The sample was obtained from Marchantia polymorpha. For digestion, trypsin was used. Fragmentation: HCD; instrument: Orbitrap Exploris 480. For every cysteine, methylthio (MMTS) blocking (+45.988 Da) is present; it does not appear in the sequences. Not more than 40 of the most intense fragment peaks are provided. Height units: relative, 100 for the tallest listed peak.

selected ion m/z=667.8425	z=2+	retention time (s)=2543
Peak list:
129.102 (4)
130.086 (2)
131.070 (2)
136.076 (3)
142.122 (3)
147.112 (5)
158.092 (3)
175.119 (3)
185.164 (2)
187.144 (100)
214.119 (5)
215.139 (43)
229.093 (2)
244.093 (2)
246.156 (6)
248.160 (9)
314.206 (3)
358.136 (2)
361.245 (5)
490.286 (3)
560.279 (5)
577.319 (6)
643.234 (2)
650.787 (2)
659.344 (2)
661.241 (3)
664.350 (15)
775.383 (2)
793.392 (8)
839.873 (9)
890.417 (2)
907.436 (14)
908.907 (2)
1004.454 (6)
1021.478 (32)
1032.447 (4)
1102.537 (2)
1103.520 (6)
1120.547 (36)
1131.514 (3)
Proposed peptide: TIVNNESSEITK
Confidence in the match: 99%
Modified residues: none; Mass error: -1.6 ppm; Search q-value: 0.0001; Source protein: GST C-terminal domain-containing protein (AXG93_369s1470, A0A176VTV8)
Labelled peaks:
a2: 187.144
b2: 215.139
y10: 1120.547
y9: 1021.478
y6: 664.350
y8: 907.436
y2: 248.160
y7: 793.392
y9-NH3: 1004.454
y5: 577.319
y10-NH3: 1103.520
internal VN: 214.119
y1: 147.112
y3: 361.245
y1-H2O: 129.102
y4: 490.286
b3: 314.206
y1-NH3: 130.086
internal NNE: 358.136
y10-H2O: 1102.537
y7-H2O: 775.383
internal NN: 229.093
y8-NH3: 890.417
internal NE: 244.093